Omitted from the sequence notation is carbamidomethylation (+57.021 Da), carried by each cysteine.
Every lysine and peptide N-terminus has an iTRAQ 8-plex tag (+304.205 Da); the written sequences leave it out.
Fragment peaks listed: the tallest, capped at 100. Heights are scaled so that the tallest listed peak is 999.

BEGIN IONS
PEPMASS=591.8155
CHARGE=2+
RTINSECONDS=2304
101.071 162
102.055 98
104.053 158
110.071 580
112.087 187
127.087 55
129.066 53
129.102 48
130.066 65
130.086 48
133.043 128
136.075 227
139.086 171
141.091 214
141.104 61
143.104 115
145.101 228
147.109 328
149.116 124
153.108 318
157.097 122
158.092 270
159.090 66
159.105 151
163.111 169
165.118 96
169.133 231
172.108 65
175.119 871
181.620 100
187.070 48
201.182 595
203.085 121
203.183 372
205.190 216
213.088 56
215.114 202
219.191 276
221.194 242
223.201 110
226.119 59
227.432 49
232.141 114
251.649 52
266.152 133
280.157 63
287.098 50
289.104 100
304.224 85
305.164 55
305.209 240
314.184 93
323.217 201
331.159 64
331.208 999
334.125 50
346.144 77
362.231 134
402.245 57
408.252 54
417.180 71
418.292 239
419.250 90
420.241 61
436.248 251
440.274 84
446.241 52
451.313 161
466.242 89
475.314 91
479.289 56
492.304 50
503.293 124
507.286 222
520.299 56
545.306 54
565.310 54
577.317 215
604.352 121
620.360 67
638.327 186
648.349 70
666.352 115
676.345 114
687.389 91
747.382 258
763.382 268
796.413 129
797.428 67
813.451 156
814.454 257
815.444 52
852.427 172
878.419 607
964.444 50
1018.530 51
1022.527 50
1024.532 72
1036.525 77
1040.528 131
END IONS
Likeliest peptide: MAMVDVGR
Confidence in the match: confident
Mods: only the fixed ones; Theoretical neutral mass: 1181.6204 Da; Protein match: Molybdenum cofactor biosynthesis protein 1 (MOCS1, A0A452E0P0); Protein positions: 488-495; Species: Capra hircus; Neutral mass: 1181.616 Da; Order taken from the database: none
Annotation: 104.053 immonium M; 112.087 immonium R-NH3; 158.092 y_1-NH3; 175.119 y_1; 215.114 y_2-NH3; 232.141 y_2; 314.184 y_3-NH3; 331.208 y_3; 346.144 internal MVD; 417.180 internal AMVD; 436.248 b_1; 446.241 y_4; 479.289 a_2; 507.286 b_2; 545.306 y_5; 638.327 b_3; 676.345 y_6; 747.382 y_7; 852.427 b_5

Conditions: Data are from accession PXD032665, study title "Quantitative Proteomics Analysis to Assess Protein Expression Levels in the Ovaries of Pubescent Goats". Derived from Capra hircus. Conditions of this sample: strain: Anhui white goat; material: ovary; itraq mix: prepubertal and pubertal ovaries. Peptides were generated by digestion with trypsin. Recorded on Q Exactive HF.